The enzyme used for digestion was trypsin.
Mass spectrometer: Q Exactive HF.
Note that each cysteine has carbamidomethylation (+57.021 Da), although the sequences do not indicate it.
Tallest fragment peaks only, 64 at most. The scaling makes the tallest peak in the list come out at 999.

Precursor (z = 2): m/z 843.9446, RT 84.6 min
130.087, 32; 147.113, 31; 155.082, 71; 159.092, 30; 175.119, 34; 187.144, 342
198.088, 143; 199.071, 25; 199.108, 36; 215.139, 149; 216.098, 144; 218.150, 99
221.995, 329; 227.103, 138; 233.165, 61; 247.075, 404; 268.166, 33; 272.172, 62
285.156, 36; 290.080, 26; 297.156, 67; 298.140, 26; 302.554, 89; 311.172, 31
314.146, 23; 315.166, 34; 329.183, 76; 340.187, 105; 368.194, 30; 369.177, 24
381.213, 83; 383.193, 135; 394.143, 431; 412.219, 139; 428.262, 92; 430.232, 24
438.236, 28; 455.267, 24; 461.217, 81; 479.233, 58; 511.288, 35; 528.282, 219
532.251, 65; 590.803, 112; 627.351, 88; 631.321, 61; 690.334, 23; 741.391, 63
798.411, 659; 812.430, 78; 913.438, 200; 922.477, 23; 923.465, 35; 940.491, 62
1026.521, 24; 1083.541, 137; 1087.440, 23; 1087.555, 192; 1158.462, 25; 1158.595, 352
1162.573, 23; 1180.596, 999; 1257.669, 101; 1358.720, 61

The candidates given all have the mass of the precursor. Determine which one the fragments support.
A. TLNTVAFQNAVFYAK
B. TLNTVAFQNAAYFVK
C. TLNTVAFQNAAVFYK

The answer is A. b and y ions with a match: 14 for A, 11 for B and 11 for C.

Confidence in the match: very high, 98%
Labelled peaks: y1-NH3+ 130.087 | y1+ 147.113 | a2+ 187.144 | b2+ 215.139 | y2+ 218.150 | internal NAV 285.156 | internal NTV-H2O 297.156 | b3-H2O+ 311.172 | internal QNA 314.146 | internal NTV 315.166 | b3+ 329.183 | y3+ 381.213 | b4-H2O+ 412.219 | b4+ 430.232 | internal AFQN 461.217 | b5-H2O+ 511.288 | y4+ 528.282 | y5+ 627.351 | y7+ 812.430 | y8-NH3+ 923.465 | y8+ 940.491 | y9+ 1087.555 | y10+ 1158.595 | y11+ 1257.669 | y12+ 1358.720
Apparently also in the isolation window: MDFIPGIDGPSEGVPR (2+, m/z 843.91): y1+ 175.119 | b2+ 247.075 | y2+ 272.172 | b3+ 394.143 | y4+ 428.262 | y7+ 741.391 | y8+ 798.411 | y9+ 913.438 | y10+ 1026.521 | y11+ 1083.541 | y12+ 1180.596